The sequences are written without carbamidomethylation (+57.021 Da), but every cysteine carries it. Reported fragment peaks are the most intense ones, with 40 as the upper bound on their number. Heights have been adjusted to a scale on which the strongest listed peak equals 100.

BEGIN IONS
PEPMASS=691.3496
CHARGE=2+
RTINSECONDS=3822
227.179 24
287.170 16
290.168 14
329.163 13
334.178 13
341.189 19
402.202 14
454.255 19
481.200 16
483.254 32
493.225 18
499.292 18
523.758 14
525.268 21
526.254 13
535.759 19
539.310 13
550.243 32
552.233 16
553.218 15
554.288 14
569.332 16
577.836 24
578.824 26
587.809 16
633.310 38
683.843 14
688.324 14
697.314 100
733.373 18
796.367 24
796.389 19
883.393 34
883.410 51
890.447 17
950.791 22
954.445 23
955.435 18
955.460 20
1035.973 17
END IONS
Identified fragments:
- y4-NH3, 329.163
- int SVF, 334.178
- y5, 493.225
- b6, 499.292
- y11-H2O²⁺, 525.268
- y6, 550.243
- y7-CH4SO, 633.310
- y7, 697.314
- y8, 796.367
- y9, 883.410
- y10-CH4SO, 890.447
- y10, 954.445
Peptide matches:
  SGGLLASVFGM[+15.9949]GGGR - good, 90%
Chemical formula: C58H96N18O19S
Theoretical neutral mass: 1380.6820 Da
Matched intensity: 42%
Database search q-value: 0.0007
Precursor neutral mass: 1380.685 Da
Order not fixed by the main ion series: S1-L5, M11-R15

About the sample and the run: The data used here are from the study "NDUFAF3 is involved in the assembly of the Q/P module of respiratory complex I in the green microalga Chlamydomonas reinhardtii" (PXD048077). Sample source (organism): Chlamydomonas reinhardtii. Recorded for this sample: material: purified mitochondria; extract: immunoprecipitation eluate. Digestion enzyme: trypsin. Source instrument: Q Exactive.